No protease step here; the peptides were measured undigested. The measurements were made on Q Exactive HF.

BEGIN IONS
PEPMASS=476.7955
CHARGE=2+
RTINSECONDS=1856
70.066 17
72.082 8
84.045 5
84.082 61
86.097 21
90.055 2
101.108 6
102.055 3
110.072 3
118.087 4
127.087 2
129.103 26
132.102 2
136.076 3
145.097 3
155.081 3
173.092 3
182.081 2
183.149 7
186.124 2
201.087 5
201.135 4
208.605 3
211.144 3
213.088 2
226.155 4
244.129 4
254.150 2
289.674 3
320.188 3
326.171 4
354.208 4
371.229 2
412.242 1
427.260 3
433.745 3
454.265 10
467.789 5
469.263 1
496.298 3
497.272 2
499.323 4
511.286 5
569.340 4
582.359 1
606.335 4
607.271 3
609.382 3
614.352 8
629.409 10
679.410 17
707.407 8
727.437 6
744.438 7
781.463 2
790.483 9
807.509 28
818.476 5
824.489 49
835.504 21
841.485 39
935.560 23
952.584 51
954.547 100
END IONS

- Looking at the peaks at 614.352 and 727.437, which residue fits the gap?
  Spacing 113.085 -> leucine or isoleucine (L/I), residue mass 113.084.

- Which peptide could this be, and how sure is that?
  KPIDKGPVV
ID confidence: near certain, 98%
Other candidates: -

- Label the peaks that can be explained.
  Imm-K-NH3	84.082
precursor	952.584
y8	824.489
a8	807.509
Imm-L/I	86.097
b8	835.504
Imm-P	70.066
b4	454.265
Imm-V	72.082
y6	614.352
y7	727.437
a1	101.108
b8-NH3	818.476
int(PIDKG)	511.286
precursor-H2O++	467.789
b2	226.155
y5	499.323
int(PID)	326.171
y1	118.087
y4	371.229
int(GPV)	254.150
b5	582.359

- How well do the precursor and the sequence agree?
  By calculation the m/z is 476.7949, which means an error of +1.2 ppm.

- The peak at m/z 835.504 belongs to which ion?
  m/z 835.504 is due to b8, that is, the first 8 residues (KPIDKGPV), charge 1+.

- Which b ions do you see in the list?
  b2, b4, b5 and b8.